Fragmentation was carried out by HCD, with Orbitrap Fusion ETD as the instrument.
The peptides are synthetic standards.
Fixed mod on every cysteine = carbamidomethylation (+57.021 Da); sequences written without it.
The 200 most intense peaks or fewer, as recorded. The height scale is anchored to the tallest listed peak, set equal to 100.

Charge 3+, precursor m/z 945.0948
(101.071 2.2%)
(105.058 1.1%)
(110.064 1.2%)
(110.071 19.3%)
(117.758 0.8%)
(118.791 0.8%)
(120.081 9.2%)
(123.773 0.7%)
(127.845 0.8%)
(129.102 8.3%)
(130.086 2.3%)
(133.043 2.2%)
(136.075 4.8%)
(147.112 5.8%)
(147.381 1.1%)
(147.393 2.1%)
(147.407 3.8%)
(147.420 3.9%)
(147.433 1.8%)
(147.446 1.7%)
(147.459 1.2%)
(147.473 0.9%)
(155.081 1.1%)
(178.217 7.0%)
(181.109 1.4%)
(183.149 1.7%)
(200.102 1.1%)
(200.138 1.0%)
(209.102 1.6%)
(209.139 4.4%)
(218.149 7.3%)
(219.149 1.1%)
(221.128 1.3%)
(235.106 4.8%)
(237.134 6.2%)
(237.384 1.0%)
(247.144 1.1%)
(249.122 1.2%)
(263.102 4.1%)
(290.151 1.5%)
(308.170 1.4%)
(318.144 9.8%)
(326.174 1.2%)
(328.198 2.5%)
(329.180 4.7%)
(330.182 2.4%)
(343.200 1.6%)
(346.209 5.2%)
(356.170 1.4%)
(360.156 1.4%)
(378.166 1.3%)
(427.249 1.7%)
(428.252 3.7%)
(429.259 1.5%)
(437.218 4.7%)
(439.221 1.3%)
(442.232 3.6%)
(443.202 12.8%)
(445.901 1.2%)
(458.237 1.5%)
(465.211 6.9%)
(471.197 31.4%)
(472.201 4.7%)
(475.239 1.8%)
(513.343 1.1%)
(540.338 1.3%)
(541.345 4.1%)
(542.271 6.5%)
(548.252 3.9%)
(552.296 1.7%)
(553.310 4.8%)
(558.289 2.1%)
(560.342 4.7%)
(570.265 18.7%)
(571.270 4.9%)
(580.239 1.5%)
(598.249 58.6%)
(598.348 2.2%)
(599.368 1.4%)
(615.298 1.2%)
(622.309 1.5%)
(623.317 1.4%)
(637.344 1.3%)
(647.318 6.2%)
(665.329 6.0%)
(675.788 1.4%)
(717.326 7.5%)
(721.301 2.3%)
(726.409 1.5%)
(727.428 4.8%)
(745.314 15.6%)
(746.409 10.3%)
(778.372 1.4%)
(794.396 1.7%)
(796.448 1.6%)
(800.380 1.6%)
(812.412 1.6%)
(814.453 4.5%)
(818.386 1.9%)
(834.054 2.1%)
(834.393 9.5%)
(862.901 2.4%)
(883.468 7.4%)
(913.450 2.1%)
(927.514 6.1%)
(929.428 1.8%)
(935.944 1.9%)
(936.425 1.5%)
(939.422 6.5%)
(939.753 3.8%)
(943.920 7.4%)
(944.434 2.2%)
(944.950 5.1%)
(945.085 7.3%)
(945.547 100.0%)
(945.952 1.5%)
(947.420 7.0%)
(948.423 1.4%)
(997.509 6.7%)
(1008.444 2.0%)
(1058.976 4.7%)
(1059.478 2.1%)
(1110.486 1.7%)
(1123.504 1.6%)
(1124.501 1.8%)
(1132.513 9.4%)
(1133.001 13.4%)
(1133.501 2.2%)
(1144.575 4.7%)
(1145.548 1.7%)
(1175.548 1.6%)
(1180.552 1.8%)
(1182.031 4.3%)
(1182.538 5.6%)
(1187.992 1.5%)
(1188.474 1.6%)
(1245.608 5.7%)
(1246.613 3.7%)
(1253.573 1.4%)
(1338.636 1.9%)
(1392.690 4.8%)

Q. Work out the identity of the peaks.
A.
y1 +K	147.11
y2 +A	218.15
y3 +Q	346.21
y5 +TL	560.34
y7 +GE	746.41
y8 +H	883.47
y8^2	442.23
y9 +N	997.51
y10 +F	1144.58
y11 +T	1245.61
y12 +F	1392.69
y17^2	1008.44
y18^2 +T	1058.98
y19^2 +F	1132.51
y20^2 +V	1182.03
y21^3 +H	834.05
b2 +DF	263.10
b4 +AH	471.20
b5 +V	570.27
b6 +F	717.33
b7 +T	818.39
b8 +E	947.42
b9 +Y	1110.49
b12^2 +GNC	721.30
b20^2	1187.99
y1-H2O	129.10
y1-NH3	130.09
y2-H2O	200.14
y3-H2O	328.20
y3-NH3	329.18
y19-H2O^2	1123.50
b7-H2O	800.38
b8-H2O	929.43
b8-H2O^2	465.21
a2	235.11
a4	443.20
a5	542.27
precursor-NH3^3	939.42
precursor^3	945.09
internal AH-CO	181.11
internal QA	200.10
internal AH	209.10
internal HV-CO	209.14
internal VF-CO	219.15
internal FT-CO	221.13
internal HV	237.13
internal VF	247.14
internal FT	249.12
internal AHV	308.17
internal TLQ	343.20
internal FAH	356.17
internal FTE-H2O	360.16
internal FTE	378.17
immonium Q	101.07
immonium H	110.07
immonium F	120.08
immonium C(cam)	133.04
immonium Y	136.08
y3-NH3 M+1	330.18
b4 M+1	472.20
b5 M+1	571.27
precursor-NH3^3 M+1	939.75
b8 M+1	948.42
y18^2 M+1	1059.48
y19^2 M+1	1133.00
y19^2 M+2	1133.50
y20^2 M+1	1182.54
y11 M+1	1246.61

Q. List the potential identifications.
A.
1. DFAHVFTEYGNCFTFNHGETLQAK, probability 99%